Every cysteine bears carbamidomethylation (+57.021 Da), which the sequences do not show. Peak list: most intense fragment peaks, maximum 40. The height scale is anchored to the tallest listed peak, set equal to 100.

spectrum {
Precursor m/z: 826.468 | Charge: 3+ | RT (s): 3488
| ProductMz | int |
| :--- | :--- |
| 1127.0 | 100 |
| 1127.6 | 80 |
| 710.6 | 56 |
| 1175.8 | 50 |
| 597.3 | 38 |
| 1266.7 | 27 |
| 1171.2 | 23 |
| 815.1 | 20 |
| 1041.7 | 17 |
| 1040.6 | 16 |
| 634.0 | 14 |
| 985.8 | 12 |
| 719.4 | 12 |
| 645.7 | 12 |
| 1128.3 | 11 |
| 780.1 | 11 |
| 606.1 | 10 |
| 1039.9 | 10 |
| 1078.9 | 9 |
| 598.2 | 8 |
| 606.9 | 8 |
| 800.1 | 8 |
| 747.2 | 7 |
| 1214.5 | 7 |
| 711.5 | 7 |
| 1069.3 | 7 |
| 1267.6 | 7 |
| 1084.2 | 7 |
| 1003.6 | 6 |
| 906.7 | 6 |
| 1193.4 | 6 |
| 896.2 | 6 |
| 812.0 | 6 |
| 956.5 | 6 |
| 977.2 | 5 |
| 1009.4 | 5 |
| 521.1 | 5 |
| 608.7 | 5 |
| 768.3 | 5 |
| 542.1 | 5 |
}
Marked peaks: 521.1: y9++ | 597.3: b11-H2O++ | 606.1: b11++ | 634.0: y11++ | 710.6: b13-H2O++ | 985.8: y17-H2O++ | 1040.6: y9 | 1078.9: y19++ or b20++ | 1127.0: y20++ | 1266.7: y11 | 1267.6: y11 isotope
Top hit: HSPAPRPLVQQPEPLPIQVAFR - 90%
Molecular formula: C114H181N33O29; Explained intensity: 45%; Backbone bonds with an ion: 3 of 21; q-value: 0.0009; Protein: Rho family-interacting cell polarization regulator 1 (RIPOR1, Q6ZS17); Protein positions: 400-421; Precursor neutral mass: 2476.382 Da; Order not fixed by the main ion series: H1-S2, P3-Q11, P12-E13, P14-R22

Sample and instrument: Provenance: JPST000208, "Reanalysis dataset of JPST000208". Derived from Homo sapiens. Proteolysis was carried out with trypsin. MS instrument: LTQ Orbitrap Velos. Low-resolution MS/MS; allow 0.5 m/z on fragment masses.